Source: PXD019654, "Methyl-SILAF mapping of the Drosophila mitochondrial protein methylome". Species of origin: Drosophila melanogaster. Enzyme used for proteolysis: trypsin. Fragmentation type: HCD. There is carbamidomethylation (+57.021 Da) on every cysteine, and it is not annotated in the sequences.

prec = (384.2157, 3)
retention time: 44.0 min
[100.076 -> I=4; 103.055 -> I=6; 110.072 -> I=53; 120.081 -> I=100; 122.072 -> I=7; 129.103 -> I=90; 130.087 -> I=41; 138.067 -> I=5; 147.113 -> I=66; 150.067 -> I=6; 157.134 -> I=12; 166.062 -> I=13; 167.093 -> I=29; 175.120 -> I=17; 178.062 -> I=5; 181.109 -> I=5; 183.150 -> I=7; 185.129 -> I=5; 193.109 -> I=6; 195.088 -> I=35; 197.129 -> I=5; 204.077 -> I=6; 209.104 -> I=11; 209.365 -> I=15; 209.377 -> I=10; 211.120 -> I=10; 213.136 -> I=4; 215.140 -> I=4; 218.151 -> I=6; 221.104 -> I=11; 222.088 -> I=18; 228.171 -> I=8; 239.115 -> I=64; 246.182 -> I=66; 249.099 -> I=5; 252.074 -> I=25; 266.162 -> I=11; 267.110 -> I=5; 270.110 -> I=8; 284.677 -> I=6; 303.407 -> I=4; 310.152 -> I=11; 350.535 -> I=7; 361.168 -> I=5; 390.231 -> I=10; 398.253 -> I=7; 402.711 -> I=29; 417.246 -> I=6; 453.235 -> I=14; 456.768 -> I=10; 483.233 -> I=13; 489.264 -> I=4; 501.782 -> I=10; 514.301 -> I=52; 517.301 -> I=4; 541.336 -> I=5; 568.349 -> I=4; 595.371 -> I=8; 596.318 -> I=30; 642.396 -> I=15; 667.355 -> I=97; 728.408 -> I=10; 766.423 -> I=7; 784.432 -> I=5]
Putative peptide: THALGRPGDVK, probability 0.99
Bonds covered: 7 of 10
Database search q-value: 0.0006
Order not fixed by the main ion series: G5-G8
Fragment ions: imm H (110.072), y(1)-H2O (129.103), y(1)-NH3 (130.087), y(1) (147.113), y(3)++ (181.109), a(2) (211.120), b(2)-H2O (221.104), y(2)-H2O (228.171), b(2) (239.115), y(2) (246.182), internal-PGD (270.110), b(3) (310.152), y(10)+++ (350.535), internal-ALGR (398.253), b(9)++ (453.235), y(9)++ (456.768), y(7) (728.408)